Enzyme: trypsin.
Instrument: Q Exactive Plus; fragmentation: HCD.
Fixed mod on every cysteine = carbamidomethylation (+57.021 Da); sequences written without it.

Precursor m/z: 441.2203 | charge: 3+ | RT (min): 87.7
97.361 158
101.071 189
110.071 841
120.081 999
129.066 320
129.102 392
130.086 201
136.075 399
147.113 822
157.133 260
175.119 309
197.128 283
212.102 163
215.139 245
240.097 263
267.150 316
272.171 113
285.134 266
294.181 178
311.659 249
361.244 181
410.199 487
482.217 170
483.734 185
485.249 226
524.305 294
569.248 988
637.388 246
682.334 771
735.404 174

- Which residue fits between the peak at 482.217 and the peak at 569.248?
  Subtraction gives 87.031, which matches the residue mass of serine (S) (87.032).

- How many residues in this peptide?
  10 residues.

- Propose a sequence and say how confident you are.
  QQVFHISCFR
Certainty: very high

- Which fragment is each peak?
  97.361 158 unknown
101.071 189 a1+
110.071 841 imm(H)
120.081 999 imm(F)
129.066 320 unknown
129.102 392 unknown
130.086 201 unknown
136.075 399 unknown
147.113 822 unknown
157.133 260 unknown
175.119 309 y1+
197.128 283 unknown
212.102 163 unknown
215.139 245 unknown
240.097 263 b2-NH3+
267.150 316 unknown
272.171 113 unknown
285.134 266 FH internal
294.181 178 unknown
311.659 249 b5-H2O++
361.244 181 unknown
410.199 487 y6++
482.217 170 y3+
483.734 185 y7++
485.249 226 b4-H2O+
524.305 294 unknown
569.248 988 y4+
637.388 246 unknown
682.334 771 y5+
735.404 174 unknown

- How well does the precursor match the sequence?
  The expected m/z is 441.2205, making the error -0.5 ppm.